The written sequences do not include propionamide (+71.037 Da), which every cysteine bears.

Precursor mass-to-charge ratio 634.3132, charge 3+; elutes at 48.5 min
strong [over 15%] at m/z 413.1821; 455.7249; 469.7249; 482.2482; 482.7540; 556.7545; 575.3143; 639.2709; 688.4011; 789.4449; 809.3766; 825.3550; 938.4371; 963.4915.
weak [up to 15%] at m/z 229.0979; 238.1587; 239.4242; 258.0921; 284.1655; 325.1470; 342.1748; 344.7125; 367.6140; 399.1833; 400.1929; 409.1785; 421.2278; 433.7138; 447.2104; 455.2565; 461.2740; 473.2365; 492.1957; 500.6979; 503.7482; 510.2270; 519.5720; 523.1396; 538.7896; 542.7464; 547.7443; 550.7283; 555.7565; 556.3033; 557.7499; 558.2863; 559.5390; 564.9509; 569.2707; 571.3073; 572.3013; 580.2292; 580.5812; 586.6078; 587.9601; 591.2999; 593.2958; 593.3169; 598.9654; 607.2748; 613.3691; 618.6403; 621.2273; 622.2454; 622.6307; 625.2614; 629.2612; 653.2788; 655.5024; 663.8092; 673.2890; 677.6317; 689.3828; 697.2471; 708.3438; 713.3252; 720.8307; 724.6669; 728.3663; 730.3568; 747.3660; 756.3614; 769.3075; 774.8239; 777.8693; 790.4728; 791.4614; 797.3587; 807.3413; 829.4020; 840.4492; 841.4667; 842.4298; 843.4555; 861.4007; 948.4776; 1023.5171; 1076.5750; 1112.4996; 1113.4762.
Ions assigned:
m/z 342.17: int(INN)
m/z 413.18: b(6)++
m/z 461.27: y(4)+
m/z 469.72: b(7)++
m/z 473.24: y(8)-H2O++
m/z 482.25: y(8)++
m/z 482.75: y(8)++ M+1
m/z 510.23: b(4)+
m/z 538.79: y(9)++
m/z 547.74: b(8)-H2O++
m/z 556.75: b(8)++
m/z 558.29: y(5)-NH3+
m/z 575.31: y(5)+
m/z 607.27: b(9)++
m/z 622.25: b(5)-NH3+
m/z 639.27: b(5)+
m/z 663.81: b(10)++
m/z 688.40: y(6)+
m/z 720.83: b(11)++
m/z 777.87: b(12)++
m/z 789.44: y(7)+
m/z 797.36: a(6)+
m/z 807.34: b(6)-H2O+
m/z 825.36: b(6)+
m/z 829.40: y(13)++
m/z 938.44: b(7)+
m/z 963.49: y(8)+
m/z 1076.58: y(9)+
m/z 1112.50: b(8)+
Suggested sequence: KDHEEWICTINNISK, probability 99%
Mods: only the fixed ones
Formula: C82H129N23O27S
Explained intensity: 57%
From protein: DCC-interacting protein 13-alpha (APPL1, Q9UKG1)
Taxon: Homo sapiens
Order not fixed by the main ion series: K1-D2, H3-E4, I13-K15

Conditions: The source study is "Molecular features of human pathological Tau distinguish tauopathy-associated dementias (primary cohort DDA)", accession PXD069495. The sample was sourced from Homo sapiens. Experimental condition: material: cerebral cortex; clinical group: chronic traumatic encephalopathy; extract: sarkosyl-insoluble fraction. Proteins were subjected to digestion with trypsin. Spectra from timsTOF Pro.